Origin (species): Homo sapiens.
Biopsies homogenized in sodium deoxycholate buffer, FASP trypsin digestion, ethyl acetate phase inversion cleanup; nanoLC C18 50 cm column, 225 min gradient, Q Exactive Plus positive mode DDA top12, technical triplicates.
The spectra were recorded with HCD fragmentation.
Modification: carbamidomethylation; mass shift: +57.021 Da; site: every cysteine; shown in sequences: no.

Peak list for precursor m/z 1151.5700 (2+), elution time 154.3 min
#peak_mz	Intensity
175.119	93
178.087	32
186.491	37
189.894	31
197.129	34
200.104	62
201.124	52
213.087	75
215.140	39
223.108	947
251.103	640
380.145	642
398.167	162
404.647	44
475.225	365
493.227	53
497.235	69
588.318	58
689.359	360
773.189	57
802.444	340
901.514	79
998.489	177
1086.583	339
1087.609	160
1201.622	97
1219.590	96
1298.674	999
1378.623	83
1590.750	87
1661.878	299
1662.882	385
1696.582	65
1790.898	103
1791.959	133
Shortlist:
1. [+42.0106]-SPERSYELPDGQVITIGNER, 0.99
Modified residues: acetylation on the N-terminus
Elemental formula: C98H156N28O36
Explained intensity: 52%
Bonds covered: 10 of 19
Protein: Beta-actin-like protein 2 (ACTBL2, Q562R1)
Location: 236-255
Neutral mass: 2301.125 Da
Peaks accounted for: 175.119 y1 | 475.225 y4 | 588.318 y5 | 689.359 y6 | 802.444 y7 | 901.514 y8 | 1086.583 y10 | 1201.622 y11 | 1298.674 y12 | 1790.898 y16 | 380.145 int(SYE) | 398.167 int(PDGQ) | 493.227 int(SYEL) | 497.235 int(PDGQV)